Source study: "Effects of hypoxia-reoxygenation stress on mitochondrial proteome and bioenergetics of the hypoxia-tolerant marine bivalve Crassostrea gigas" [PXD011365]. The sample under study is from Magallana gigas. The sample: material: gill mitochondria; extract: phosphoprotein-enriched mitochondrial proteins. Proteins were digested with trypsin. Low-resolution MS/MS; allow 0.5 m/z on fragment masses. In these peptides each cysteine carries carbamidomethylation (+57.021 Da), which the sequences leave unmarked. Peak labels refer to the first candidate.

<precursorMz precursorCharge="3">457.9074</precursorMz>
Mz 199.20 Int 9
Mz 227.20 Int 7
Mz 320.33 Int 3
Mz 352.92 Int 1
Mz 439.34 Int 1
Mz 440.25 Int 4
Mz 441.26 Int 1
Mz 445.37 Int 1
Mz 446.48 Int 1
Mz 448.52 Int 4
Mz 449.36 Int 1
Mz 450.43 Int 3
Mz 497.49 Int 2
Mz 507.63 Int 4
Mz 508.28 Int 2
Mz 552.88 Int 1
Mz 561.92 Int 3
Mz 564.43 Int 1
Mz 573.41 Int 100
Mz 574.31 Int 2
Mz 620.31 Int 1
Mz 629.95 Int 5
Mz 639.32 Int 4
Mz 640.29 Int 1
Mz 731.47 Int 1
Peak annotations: 639.32 -> y6; 320.33 -> y6(2+); 450.43 -> y8(2+); 507.63 -> y9(2+); 573.41 -> y10(2+); 629.95 -> y11(2+); 227.20 -> b2; 199.20 -> a2; 640.29 -> y6 isotope
Assignment: LIMDFIPNHSGK
Confidence in the match: confident, 99%
Modifications: none | Share of listed intensity explained: 82% | Bonds covered: 5 of 11 | Observed mass: 1370.700 Da